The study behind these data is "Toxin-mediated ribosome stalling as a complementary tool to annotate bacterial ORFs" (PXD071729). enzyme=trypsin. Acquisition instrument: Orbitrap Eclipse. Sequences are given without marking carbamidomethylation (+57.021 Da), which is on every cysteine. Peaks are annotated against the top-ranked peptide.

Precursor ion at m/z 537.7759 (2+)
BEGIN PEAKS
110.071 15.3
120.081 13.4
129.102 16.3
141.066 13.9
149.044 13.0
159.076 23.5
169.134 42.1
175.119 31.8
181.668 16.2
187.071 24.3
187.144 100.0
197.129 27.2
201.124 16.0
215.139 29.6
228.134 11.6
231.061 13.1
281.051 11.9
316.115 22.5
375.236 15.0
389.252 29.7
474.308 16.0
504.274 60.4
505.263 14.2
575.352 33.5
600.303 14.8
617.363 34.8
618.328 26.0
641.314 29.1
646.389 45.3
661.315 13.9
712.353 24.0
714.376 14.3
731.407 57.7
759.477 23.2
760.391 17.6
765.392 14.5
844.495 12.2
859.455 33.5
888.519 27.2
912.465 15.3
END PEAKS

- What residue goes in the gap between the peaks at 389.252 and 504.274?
  Observed 115.022, residue mass 115.027, matched to aspartate (D).

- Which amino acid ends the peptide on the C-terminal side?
  Arginine, R.

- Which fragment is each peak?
  175.119 y1
389.252 y3
504.274 y4
617.363 y5
731.407 y6
844.495 y7
231.061 b2
714.376 y6-NH3

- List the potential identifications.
  DDLNIDLTR (very strong, 99%)
Likely also present: GEELATVLSR [z=2] - b2 187.071, b3 316.115, y3 375.236, y4 474.308, y5 575.352, y6 646.389, y7 759.477, y8 888.519